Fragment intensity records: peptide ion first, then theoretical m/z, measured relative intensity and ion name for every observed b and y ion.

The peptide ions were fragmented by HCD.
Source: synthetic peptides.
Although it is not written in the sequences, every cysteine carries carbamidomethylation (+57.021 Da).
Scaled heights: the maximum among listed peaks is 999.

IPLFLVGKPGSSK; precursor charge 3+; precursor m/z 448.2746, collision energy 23
211.144	242	b2
238.129	121	y5++
380.222	30	y8++
436.764	91	y9++
471.297	61	b4
475.251	151	y5
510.298	151	y10++
566.840	272	y11++
615.366	999	y12++
660.367	61	y7
759.436	30	y8

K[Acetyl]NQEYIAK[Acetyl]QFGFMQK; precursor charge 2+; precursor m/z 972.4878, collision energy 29
147.113	100	y1
275.171	190	y2
285.156	829	b2
406.212	280	y3
413.214	450	b3
542.257	470	b4
553.280	190	y4
610.302	579	y5
705.320	220	b5
757.370	569	y6
818.404	40	b6
885.429	360	y7
889.441	50	b7
1055.534	470	y8
1059.547	50	b8
1126.571	999	y9
1239.655	470	y10
1402.719	370	y11
1531.761	170	y12

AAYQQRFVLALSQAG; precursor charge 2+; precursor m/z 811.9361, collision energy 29
143.081	30	b2
147.076	40	y2
275.135	210	y3
306.145	40	b3
362.167	350	y4
433.219	120	b7++
434.203	30	b4
475.251	130	y5
482.754	330	b8++
539.296	869	b9++
546.288	90	y6
562.262	30	b5
574.814	939	b10++
631.356	220	b11++
659.372	90	y7
674.872	160	b12++
718.363	130	b6
738.902	50	b13++
774.420	320	b14++
865.432	150	b7
964.500	589	b8
1061.610	40	y10
1077.584	649	b9
1148.621	999	b10
1189.669	40	y11
1261.705	869	b11
1348.737	310	b12
1476.796	30	b13

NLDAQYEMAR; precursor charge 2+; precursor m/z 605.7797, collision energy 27
175.119	60	y1
228.134	350	b2
246.156	30	y2
343.161	130	b3
377.197	60	y3
399.184	20	y6++
414.198	40	b4
506.239	120	y4
542.257	30	b5
548.758	30	y9++
669.302	320	y5
705.320	10	b6
797.361	220	y6
868.398	350	y7
965.403	30	b8
983.425	999	y8
1096.509	20	y9

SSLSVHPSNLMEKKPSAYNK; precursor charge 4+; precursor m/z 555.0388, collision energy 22
175.071	166	b2
511.767	111	b10++
536.280	55	y14+++
581.966	111	y15+++
614.989	111	y16+++
644.000	444	y17+++
681.695	999	y18+++
710.705	166	y19+++
803.917	55	y14++

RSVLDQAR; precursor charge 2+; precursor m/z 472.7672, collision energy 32
175.119	639	y1
246.156	60	y2
343.209	70	b3
350.193	30	b6++
374.215	939	y3
456.293	120	b4
489.242	80	y4
571.320	999	b5
602.326	80	y5
699.378	210	b6
701.394	170	y6
770.416	230	b7
788.426	340	y7

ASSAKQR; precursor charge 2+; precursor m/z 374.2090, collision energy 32
159.076	250	b2
175.119	330	y1
246.108	20	b3
251.658	230	y4++
295.174	599	y5++
303.178	360	y2
338.690	709	y6++
431.272	559	y3
502.310	639	y4
573.299	20	b6
589.342	999	y5
676.374	290	y6

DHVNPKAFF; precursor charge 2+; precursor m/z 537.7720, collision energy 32
166.086	330	y1
253.093	999	b2
313.155	240	y2
352.162	280	b3
381.698	130	b7++
455.233	70	b8++
466.204	370	b4
480.259	50	y8++
512.287	50	y4
563.257	50	b5
609.340	290	y5
691.352	110	b6
723.382	120	y6
762.389	100	b7
822.451	90	y7
909.458	40	b8

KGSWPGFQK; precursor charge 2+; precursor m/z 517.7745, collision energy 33
147.113	260	y1
186.124	90	b2
240.134	100	y4++
273.156	40	b3
275.171	120	y2
278.648	10	b5++
307.158	20	b6++
380.692	10	b7++
422.240	80	y3
459.235	170	b4
479.261	100	y4
556.288	20	b5
576.314	999	y5
613.309	200	b6
760.378	190	b7
762.393	100	y6
849.425	80	y7
888.436	90	b8
906.447	330	y8

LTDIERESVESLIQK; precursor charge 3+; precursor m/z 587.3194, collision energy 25
147.113	50	y1
215.139	210	b2
275.171	20	y2
330.166	40	b3
388.255	20	y3
472.738	20	b8++
501.340	10	y4
522.272	20	b9++
588.372	50	y5
594.833	20	y10++
659.354	120	y11++
715.896	140	y12++
717.414	90	y6
773.410	999	y13++
816.483	20	y7
823.933	460	y14++
944.468	20	b8
1043.537	10	b9